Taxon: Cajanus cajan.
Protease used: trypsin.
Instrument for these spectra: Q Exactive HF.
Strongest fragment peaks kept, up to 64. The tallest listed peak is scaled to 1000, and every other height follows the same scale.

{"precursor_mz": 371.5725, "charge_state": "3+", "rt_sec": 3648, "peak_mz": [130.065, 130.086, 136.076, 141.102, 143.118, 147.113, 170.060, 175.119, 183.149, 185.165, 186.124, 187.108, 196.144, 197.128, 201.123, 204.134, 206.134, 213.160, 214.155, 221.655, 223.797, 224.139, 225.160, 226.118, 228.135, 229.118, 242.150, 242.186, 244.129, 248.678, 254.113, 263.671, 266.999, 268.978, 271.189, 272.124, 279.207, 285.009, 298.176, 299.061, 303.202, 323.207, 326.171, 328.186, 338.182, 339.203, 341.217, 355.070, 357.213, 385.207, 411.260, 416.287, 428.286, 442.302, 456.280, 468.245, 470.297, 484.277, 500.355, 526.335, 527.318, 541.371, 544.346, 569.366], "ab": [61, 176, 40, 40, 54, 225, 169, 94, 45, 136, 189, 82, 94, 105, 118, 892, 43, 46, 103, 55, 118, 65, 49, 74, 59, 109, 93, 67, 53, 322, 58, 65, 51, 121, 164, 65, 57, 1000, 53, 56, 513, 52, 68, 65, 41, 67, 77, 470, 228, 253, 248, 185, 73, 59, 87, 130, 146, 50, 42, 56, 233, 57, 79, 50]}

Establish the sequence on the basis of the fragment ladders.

From precursor m/z 371.5725 and charge 3+, the neutral mass comes to 1111.696 Da.

y series from the C-terminal end, starting value H2O + H+ (19.018):
y1 147.113: +128.095 = K
y2 204.134: +57.021 = G
y3 303.202: +99.068 = V
y4 416.287: +113.085 = L/I
y5 544.346: +128.059 = Q
MH+ minus the last y ion: 568.36 = an open gap

In the b series, reading runs from the N-terminus and begins at a proton (1.007):
b2 242.186: +241.179 = a gap that may be K + L/I (this step gives no order)
b3 357.213: +115.027 = D
b4 470.297: +113.084 = L/I
b5 569.366: +99.069 = V

The steps fix {241.179}DLVQLVGK, where a mass stands for residues that they leave open. L stands for leucine or isoleucine, which have the same mass.

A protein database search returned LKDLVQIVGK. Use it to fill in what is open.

241.179: LK, 241.179 by calculation
The peptide's calculated mass is 1111.696 Da.

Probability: 99%
What each peak is: 130.09: y1-NH3 | 147.11: y1 | 186.12: y2-H2O | 187.11: y2-NH3 | 204.13: y2 | 225.16: b2-NH3 | 242.19: b2 | 303.20: y3 | 328.19: int. DLV | 339.20: b3-H2O | 341.22: int. LVQ | 357.21: b3 | 416.29: y4 | 442.30: a4 | 456.28: int. KDLV | 470.30: b4 | 527.32: y5-NH3 | 541.37: a5 | 544.35: y5 | 569.37: b5